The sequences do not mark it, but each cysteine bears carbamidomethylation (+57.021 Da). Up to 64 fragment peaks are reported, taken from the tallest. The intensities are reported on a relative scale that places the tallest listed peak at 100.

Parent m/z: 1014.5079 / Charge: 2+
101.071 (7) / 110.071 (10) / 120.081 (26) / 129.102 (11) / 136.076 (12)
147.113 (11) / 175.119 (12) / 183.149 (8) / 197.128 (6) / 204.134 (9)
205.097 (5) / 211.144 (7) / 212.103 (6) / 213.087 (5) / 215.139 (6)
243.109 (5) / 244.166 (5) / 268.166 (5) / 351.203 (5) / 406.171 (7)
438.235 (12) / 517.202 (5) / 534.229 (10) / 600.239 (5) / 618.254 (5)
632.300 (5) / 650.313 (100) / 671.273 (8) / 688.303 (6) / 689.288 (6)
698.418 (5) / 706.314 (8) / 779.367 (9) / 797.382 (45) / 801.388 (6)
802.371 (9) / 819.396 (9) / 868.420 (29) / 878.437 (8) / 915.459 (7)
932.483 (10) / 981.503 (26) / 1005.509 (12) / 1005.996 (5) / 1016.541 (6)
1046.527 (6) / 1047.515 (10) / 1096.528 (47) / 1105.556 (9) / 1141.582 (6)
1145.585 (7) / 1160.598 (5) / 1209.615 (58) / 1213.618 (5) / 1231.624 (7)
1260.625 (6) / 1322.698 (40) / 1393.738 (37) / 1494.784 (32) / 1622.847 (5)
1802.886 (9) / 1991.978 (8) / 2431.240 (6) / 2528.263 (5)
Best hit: FGSNQTALLDLAFPDSFGK (prob. 0.99)
Chemical formula: C93H138N22O29 | Calculated mass: 2027.0000 Da | Error: +0.6 ppm | Matched intensity: 80% | Cleavages seen: 15 of 18 | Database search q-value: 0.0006 | Neutral mass: 2027.001 Da
Marked peaks: 101.07 is Imm-Q, 120.08 is Imm-F, 129.10 is y1-18, 147.11 is y1, 204.13 is y2, 205.10 is b2, 213.09 is int. PD, 243.11 is int. NQ, 351.20 is y3, 406.17 is b4, 438.24 is y4, 517.20 is b5-17, 534.23 is b5, 618.25 is b6-17, 632.30 is y6-18, 650.31 is y6, 688.30 is b7-18, 689.29 is b7-17, 706.31 is b7, 779.37 is y7-18, 797.38 is y7, 801.39 is b8-18, 802.37 is b8-17, 819.40 is b8, 868.42 is y8, 915.46 is b9-17, 932.48 is b9, 981.50 is y9, 1005.51 is parent-18(2+), 1006.00 is parent-17(2+), 1047.52 is b10, 1096.53 is y10, 1160.60 is b11, 1209.62 is y11, 1213.62 is b12-18, 1231.62 is b12, 1322.70 is y12, 1393.74 is y13, 1494.78 is y14, 1622.85 is y15

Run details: The biological source of the sample is Nicotiana benthamiana. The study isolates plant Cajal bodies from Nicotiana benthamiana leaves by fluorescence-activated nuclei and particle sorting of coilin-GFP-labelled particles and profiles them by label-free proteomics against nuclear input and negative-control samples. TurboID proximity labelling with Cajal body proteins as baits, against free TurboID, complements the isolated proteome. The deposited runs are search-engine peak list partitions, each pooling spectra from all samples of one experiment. The sample: material: leaf nuclear fractions and isolated Cajal bodies; extract: fluorescence-activated sorted nuclei and particles, crosslink reversed; method: label-free, Orbitrap Exploris 480, top20 HCD; pooled peak list. Proteins were proteolysed with trypsin. The software merged each recognised isotope cluster into one peak at charge 1.